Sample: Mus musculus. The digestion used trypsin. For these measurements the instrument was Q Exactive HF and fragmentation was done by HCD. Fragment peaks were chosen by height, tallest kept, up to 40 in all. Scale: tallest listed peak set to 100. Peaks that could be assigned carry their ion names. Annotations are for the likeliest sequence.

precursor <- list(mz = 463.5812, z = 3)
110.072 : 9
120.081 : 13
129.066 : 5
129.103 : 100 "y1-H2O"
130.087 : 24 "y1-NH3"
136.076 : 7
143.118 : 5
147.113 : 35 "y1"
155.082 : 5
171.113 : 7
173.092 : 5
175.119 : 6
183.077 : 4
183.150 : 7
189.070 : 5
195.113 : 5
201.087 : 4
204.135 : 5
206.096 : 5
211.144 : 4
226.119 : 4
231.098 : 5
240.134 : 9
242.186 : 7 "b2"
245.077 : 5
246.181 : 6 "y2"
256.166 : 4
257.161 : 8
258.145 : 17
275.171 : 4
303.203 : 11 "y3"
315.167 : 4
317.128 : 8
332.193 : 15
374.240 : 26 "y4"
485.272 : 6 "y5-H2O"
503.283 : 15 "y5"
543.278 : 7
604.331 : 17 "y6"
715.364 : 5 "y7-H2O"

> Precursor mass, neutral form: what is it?
1387.722 Da, obtained as 3 × (m/z − 1.00728).

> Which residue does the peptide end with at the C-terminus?
Lysine (K)

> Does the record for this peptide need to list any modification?
Nope.

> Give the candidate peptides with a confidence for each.
IKVAEDETEAGVK - 99%